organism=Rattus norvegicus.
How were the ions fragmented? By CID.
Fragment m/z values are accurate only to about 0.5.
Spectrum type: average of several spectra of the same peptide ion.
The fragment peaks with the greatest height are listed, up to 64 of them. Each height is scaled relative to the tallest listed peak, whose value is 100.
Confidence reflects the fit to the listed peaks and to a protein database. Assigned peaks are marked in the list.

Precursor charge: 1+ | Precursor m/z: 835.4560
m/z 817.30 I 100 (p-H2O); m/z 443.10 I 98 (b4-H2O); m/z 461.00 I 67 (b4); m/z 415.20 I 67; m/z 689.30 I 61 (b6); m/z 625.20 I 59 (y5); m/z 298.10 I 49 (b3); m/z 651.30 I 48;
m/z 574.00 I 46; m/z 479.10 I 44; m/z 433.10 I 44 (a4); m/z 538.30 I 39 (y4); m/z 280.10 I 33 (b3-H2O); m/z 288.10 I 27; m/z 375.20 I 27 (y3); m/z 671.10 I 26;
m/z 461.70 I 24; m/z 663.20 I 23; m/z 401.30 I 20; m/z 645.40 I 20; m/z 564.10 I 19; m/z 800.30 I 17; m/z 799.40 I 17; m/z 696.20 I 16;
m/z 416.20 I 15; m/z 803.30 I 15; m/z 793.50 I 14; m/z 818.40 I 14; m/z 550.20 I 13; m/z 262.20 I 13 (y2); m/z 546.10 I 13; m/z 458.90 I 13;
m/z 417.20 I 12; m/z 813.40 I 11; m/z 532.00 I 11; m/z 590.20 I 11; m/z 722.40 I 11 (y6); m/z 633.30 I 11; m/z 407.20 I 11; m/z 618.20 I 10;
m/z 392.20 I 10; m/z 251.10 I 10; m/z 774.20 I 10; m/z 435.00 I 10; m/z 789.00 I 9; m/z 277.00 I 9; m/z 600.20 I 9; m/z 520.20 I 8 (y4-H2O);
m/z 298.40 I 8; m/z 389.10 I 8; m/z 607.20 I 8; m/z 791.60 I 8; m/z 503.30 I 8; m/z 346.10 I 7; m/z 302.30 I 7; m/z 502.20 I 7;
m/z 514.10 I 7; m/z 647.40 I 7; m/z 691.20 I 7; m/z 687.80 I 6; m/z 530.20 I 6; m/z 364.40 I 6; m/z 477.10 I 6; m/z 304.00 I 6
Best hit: LPSYLDK
Estimated probability: 0.90
Could also be: IPSYLDK 0.05
PTMs: none
Chemical formula: C39H62N8O12
Share of listed intensity explained: 44%
Cleavages seen: 6 of 6
Order taken from the database: none